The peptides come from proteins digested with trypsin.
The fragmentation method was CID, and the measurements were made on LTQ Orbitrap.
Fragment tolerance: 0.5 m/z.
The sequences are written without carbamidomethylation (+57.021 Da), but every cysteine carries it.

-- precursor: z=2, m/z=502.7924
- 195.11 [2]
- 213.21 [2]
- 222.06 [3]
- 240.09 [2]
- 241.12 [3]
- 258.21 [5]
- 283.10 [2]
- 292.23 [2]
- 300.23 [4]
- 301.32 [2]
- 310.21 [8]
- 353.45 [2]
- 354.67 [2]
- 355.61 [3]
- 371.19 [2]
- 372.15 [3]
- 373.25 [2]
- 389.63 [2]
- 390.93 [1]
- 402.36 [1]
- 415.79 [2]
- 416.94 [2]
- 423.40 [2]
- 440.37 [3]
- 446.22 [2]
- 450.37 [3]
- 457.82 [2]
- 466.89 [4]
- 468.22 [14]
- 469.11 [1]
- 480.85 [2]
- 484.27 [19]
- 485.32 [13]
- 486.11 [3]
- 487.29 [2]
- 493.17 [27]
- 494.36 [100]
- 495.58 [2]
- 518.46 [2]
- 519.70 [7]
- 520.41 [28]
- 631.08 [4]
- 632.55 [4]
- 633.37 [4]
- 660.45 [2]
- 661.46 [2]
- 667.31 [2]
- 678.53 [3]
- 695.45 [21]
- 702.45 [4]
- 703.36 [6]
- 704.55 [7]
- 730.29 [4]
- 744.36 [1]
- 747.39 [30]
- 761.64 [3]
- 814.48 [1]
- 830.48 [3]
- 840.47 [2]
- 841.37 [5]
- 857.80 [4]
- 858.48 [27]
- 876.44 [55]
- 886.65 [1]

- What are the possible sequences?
  KENIPLYK [99%]

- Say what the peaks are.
  310.21 (y2); 423.40 (y3); 520.41 (y4); 747.39 (y6); 876.44 (y7); 258.21 (b2); 372.15 (b3); 485.32 (b4); 695.45 (b6); 858.48 (b7); 292.23 (y2-H2O); 241.12 (b2-NH3); 468.22 (b4-NH3); 840.47 (b7-H2O); 830.48 (a7); 469.11 (b4-NH3 isotope)

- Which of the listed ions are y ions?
  y2, y3, y4, y6 and y7.